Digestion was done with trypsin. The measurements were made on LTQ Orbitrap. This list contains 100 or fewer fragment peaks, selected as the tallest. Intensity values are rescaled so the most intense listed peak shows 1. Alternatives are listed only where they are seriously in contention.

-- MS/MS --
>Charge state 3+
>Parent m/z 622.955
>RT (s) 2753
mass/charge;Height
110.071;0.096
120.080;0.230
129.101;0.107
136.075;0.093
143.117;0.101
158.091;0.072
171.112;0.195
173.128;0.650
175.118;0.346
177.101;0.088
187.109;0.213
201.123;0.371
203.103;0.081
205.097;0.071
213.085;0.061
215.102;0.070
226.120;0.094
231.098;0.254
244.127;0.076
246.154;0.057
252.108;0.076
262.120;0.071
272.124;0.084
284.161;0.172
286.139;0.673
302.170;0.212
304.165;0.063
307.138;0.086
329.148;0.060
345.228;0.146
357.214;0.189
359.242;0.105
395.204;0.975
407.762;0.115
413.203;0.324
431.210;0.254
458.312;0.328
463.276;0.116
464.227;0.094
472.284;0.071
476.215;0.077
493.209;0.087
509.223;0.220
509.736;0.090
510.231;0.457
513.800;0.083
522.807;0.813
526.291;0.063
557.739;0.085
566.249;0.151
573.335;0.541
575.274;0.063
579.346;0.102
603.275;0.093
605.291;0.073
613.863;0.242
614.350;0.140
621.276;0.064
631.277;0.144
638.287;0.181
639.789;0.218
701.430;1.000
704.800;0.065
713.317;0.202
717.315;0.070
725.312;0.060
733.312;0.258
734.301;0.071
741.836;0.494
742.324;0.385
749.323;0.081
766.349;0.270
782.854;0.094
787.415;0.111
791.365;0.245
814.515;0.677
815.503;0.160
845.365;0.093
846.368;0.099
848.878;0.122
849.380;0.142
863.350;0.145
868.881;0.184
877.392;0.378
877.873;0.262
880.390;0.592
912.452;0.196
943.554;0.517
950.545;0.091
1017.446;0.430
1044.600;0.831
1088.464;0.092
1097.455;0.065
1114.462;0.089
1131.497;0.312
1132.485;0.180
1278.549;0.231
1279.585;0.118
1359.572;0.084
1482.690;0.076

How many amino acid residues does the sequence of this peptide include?
Number of residues: 16.

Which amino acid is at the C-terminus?
Arginine, symbol R.

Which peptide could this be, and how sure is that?
1. IGDVGFFNHNQQN(deam)GYR, probability 99%

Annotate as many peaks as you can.
m/z 175.12: y1
m/z 395.20: y3
m/z 510.23: y4
m/z 638.29: y5
m/z 766.35: y6
m/z 880.39: y7
m/z 1017.45: y8
m/z 509.22: y8++
m/z 1131.50: y9
m/z 566.25: y9++
m/z 1278.55: y10
m/z 639.79: y10++
m/z 713.32: y11++
m/z 741.84: y12++
m/z 791.37: y13++
m/z 848.88: y14++
m/z 877.39: y15++
m/z 171.11: b2
m/z 286.14: b3
m/z 158.09: y1-NH3
m/z 493.21: y4-NH3
m/z 749.32: y6-NH3
m/z 863.35: y7-NH3
m/z 1114.46: y9-NH3
m/z 557.74: y9-NH3++
m/z 631.28: y10-NH3++
m/z 704.80: y11-NH3++
m/z 733.31: y12-NH3++
m/z 782.85: y13-NH3++
m/z 868.88: y15-NH3++
m/z 143.12: a2
m/z 177.10: internal GF-CO
m/z 187.11: internal DV-CO
m/z 205.10: internal GF
m/z 215.10: internal DV
m/z 252.11: internal NH
m/z 262.12: internal FN
m/z 272.12: internal GDV
m/z 304.17: internal VGF
m/z 110.07: Imm-H
m/z 120.08: Imm-F
m/z 136.08: Imm-Y
m/z 849.38: y14++ iso1

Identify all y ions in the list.
y1, y3, y4, y5, y6, y7, y8, y9, y10, y11, y12, y13, y14 and y15.

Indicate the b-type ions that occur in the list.
b2 and b3.

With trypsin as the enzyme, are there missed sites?
Count: 0.

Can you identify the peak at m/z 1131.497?
m/z 1131.497, ion y9, the last 9 residues (NHNQQNGYR), charge 1+.